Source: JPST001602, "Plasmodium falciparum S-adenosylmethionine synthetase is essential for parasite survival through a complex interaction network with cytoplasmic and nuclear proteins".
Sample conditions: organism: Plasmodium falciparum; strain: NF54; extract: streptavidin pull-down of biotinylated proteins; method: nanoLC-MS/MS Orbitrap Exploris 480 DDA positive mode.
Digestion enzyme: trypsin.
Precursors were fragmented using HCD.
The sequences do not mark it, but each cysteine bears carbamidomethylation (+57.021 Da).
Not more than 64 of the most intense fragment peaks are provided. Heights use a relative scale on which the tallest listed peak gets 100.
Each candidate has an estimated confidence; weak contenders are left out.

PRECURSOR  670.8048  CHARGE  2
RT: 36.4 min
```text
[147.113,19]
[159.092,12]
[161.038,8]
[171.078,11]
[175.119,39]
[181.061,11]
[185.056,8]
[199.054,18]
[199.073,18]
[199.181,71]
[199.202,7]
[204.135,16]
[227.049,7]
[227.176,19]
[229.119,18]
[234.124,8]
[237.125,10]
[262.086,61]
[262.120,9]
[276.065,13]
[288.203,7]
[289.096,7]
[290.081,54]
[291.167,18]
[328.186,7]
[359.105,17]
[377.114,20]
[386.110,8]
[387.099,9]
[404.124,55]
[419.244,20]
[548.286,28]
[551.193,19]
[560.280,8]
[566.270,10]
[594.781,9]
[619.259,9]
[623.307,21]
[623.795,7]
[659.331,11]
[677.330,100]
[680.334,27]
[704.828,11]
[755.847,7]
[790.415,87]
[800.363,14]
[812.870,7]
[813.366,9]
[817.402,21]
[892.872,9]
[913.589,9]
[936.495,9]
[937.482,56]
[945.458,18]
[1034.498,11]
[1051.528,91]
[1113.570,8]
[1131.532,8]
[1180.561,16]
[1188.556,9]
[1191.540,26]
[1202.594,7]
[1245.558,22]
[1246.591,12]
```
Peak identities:
- 175.119: y1 +R
- 288.203: y2 +I
- 419.244: y3 +M
- 548.286: y4 +E
- 677.330: y5 +E
- 790.415: y6 +I
- 937.482: y7 +F
- 1051.528: y8 +N
- 1180.561: y9 +E
- 290.081: b2 +CE
- 404.124: b3 +N
- 551.193: b4 +F
- 1034.498: y8-NH3
- 386.110: b3-H2O
- 387.099: b3-NH3
- 262.086: a2
- 234.124: internal-NF-CO
- 262.120: internal-NF
Rank 1: CENFIEEMIR
Confidence: confident
Alternatives: nothing close
Mods: only the fixed ones
Formula: C56H89N15O19S2
Theoretical neutral mass: 1339.5901 Da
Precursor mass error: +3.7 ppm
Explained intensity: 51%
Bonds covered: 9 of 9
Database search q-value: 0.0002
Precursor neutral mass: 1339.595 Da
Residues the ladder does not order: none
Probable second peptide in the scan: IICDTYGGWGAHGGGAFSGK, 3+, precursor 670.98. Ions: y1 147.113, y2 204.135, b2 227.176, y3 291.167, y8 680.334, y9 817.402, y11 945.458, y12 1131.532, y13 1188.556